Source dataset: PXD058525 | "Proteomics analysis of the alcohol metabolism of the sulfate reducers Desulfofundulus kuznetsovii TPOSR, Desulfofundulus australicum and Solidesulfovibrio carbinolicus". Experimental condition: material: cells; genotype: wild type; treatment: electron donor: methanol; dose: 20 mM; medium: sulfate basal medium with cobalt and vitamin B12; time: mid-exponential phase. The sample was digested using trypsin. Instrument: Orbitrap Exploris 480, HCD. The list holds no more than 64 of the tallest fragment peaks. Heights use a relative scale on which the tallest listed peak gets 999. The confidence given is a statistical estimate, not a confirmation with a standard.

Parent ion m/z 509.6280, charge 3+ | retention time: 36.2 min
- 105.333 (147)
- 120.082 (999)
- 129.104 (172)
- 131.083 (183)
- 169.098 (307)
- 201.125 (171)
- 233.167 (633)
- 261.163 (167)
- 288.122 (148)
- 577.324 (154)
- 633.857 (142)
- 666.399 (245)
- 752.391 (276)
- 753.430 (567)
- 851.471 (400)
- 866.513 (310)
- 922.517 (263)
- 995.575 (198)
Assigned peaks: 120.082 immonium F, 233.167 a2, 753.430 y6, 866.513 y7, 666.399 y5, 995.575 y8, 201.125 internal-LS, 261.163 b2, 577.324 y10 2+, 288.122 internal-SAE, 633.857 y11 2+
Putative peptide: FLLSAEISSIYKR (90%)
Mods: none; Calculated monoisotopic mass: 1525.8504 Da; Precursor mass error: +7.7 ppm; Matched intensity: 68%; Source protein: DNA helicase UvrD (C3Y92_02920, A0A4P6HH00); Residues: 90-102; Precursor neutral mass: 1525.862 Da